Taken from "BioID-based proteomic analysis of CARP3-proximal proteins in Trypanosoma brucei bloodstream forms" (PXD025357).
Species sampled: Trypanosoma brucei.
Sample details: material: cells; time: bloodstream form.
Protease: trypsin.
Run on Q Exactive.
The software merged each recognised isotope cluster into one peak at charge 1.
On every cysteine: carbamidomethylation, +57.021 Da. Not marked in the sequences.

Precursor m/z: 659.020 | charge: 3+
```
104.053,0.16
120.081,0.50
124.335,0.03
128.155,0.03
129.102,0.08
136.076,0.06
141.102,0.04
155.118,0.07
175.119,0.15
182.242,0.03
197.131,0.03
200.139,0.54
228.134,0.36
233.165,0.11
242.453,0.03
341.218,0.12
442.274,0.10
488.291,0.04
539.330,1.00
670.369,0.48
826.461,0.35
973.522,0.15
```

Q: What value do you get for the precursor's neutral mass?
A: Taking the proton mass 1.00728 off the m/z and then multiplying by 3 gives 1974.038 Da.

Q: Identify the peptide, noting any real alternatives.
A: NIIFLTNDAFGVMPPVAR, probability 0.99

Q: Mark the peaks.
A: y5 (539.33), a2 (200.14), imm F (120.08), y6 (670.37), b2 (228.13), y8 (826.46), imm M (104.05), y9 (973.52), y1 (175.12), b3 (341.22), y4 (442.27), b4 (488.29)

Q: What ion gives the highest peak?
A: m/z 539.330 is due to y5, that is, the last 5 residues (PPVAR), charge 1+.

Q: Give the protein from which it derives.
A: Phosphoenolpyruvate carboxykinase (ATP), glycosomal (P13735), residues 329 to 346.

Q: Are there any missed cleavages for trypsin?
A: There are none.